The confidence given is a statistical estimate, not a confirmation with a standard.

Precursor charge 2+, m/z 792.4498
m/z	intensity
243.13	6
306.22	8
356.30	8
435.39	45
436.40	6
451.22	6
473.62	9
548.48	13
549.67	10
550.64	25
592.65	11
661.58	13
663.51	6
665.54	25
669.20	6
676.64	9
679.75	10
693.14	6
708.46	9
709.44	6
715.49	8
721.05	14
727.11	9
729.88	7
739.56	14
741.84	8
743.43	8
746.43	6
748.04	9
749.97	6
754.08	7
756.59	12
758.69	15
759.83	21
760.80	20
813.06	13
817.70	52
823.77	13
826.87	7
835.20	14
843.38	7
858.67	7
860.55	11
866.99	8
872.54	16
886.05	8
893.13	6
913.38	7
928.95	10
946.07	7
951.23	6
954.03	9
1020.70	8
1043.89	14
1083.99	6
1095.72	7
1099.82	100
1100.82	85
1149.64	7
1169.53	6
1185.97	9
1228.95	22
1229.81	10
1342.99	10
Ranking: {"NQIEPGKGVLIPYR": "99%"}
Elemental formula: C72H118N20O20
Precursor mass error: +1.2 ppm
Intensity explained: 45%
Bond coverage: 8 of 13
Organism: Haloferax volcanii
Precursor neutral mass: 1582.885 Da
Marked peaks:
1099.82  y10
1100.82  y10 13C
817.70  y7
435.39  y3
550.64  y10 2+
1228.95  y11
739.56  a7
661.58  y5
548.48  y4
473.62  y8 2+
356.30  b3
243.13  b2
436.40  y3 13C

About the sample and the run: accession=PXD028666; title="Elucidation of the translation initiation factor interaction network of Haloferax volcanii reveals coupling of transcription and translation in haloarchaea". The sample was prepared from Haloferax volcanii. Conditions of this sample: material: cytoplasmic extract, nickel affinity eluate; extract: His6-tag co-affinity isolation, tryptic digest. The digest was prepared with trypsin. How were the spectra acquired? On LTQ Orbitrap Velos, using CID. Fragment m/z values are accurate only to about 0.5.